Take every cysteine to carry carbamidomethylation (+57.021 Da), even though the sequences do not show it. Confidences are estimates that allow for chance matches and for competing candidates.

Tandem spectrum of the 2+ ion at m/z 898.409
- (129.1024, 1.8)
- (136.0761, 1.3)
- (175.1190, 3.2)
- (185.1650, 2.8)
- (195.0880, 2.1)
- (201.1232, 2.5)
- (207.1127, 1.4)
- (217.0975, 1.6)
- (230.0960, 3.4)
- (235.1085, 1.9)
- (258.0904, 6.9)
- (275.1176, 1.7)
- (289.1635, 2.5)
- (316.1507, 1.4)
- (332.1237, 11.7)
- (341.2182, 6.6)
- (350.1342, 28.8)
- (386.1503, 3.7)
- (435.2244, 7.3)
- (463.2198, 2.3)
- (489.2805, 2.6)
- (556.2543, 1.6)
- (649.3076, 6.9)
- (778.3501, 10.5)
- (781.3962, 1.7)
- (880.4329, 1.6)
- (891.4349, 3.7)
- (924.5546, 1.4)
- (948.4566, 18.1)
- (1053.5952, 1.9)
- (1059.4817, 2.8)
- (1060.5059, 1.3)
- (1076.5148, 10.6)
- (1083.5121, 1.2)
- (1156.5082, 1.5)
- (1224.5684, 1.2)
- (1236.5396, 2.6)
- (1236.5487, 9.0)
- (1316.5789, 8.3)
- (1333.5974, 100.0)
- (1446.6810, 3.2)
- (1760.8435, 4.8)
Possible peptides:
* FSDLPCQGIECSLNR, confident, 99%
Share of listed intensity explained: 88%; Backbone bonds with an ion: 12 of 14; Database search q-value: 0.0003; Measured neutral mass: 1794.803 Da; Residues the ladder does not order: F1-S2, S12-L13
Marked peaks:
y1: 175.1190
SL internal: 201.1232
a2: 207.1127
b2-H2O: 217.0975
PC-CO internal: 230.0960
b2: 235.1085
PC internal: 258.0904
y2: 289.1635
SDL internal: 316.1507
b3-H2O: 332.1237
b3: 350.1342
PCQ internal: 386.1503
a4: 435.2244
b4: 463.2198
y4: 489.2805
PCQGI internal: 556.2543
y5: 649.3076
y6: 778.3501
y7: 891.4349
y8: 948.4566
y9-NH3: 1059.4817
y9: 1076.5148
y10: 1236.5487
y11-NH3: 1316.5789
y11: 1333.5974
y12: 1446.6810

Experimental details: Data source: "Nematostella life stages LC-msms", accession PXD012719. Organism of origin: Nematostella vectensis. The protein sample was treated with trypsin for digestion. Acquisition was done on Q Exactive. The software merged each recognised isotope cluster into one peak at charge 1.